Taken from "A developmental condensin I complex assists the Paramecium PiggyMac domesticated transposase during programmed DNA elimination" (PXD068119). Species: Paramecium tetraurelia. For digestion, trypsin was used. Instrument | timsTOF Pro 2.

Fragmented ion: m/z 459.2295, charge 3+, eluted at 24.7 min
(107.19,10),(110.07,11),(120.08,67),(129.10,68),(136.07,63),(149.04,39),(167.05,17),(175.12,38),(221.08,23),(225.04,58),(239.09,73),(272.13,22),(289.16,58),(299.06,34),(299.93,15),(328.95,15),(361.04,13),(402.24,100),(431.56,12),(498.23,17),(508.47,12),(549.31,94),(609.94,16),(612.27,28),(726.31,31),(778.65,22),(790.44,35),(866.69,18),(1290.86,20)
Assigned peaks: 175.12: y1 +R, 289.16: y2 +N, 402.24: y3 +L, 549.31: y4 +F, 272.13: b2 +DR, 498.23: b4 +PE, 612.27: b5 +N, 726.31: b6 +N, 120.08: imm. F
ID: DRPENNTFLNR
Posterior probability: 0.99
Runners-up: none found
Mods: none
Elemental formula: C57H90N20O20
Precursor error: +1.9 ppm
Cleavages seen: 8 of 10
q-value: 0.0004
Source protein: Uncharacterized protein (GSPATT00032965001, A0BX46)
Measured neutral mass: 1374.667 Da
Residues the ladder does not order: D1-R2, P3-E4